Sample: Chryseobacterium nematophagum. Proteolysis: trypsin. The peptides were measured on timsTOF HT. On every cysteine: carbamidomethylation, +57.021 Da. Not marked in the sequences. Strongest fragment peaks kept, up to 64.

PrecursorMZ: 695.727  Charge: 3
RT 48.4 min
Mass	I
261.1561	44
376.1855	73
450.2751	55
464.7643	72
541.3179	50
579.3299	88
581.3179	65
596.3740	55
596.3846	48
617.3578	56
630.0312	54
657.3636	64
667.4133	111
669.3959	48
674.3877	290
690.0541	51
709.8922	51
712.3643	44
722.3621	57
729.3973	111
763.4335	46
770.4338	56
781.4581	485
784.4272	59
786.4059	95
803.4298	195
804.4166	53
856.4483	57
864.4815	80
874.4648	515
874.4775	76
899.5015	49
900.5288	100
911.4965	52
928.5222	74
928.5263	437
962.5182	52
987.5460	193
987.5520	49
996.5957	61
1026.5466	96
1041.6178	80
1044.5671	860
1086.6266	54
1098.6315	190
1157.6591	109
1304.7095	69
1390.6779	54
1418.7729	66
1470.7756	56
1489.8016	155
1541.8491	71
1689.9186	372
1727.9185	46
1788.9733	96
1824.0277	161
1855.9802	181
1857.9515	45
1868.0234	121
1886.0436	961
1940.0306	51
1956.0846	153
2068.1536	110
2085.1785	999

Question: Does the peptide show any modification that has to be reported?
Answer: No reportable modification.

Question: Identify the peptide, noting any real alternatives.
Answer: KAPVTVANFIGLAEGKIDNK
Confidence in the match: 99%

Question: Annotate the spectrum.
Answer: [(2085.1785, "precursor+"), (1886.0436, "y18+"), (1044.5671, "y10+"), (874.4648, "y8+"), (781.4581, "b8+"), (928.5263, "b9+"), (1689.9186, "y16+"), (674.3877, "y6+"), (803.4298, "y7+"), (987.5460, "y9+"), (1098.6315, "b11+"), (1489.8016, "y14+"), (1868.0234, "y18-H2O+"), (667.4133, "b7+"), (1157.6591, "y11+"), (900.5288, "a9+"), (1788.9733, "y17+"), (1026.5466, "y10-H2O+"), (786.4059, "y7-NH3+"), (579.3299, "y11++"), (1041.6178, "b10+"), (376.1855, "y3+"), (464.7643, "b9++"), (1304.7095, "y12+"), (1418.7729, "y13+"), (657.3636, "y6-NH3+"), (856.4483, "y8-H2O+"), (617.3578, "y5+"), (596.3740, "b6+"), (911.4965, "b9-NH3+"), (709.8922, "y13++"), (690.0541, "precursor-NH3+++"), (1940.0306, "y19-NH3+"), (763.4335, "b8-H2O+"), (261.1561, "y2+")]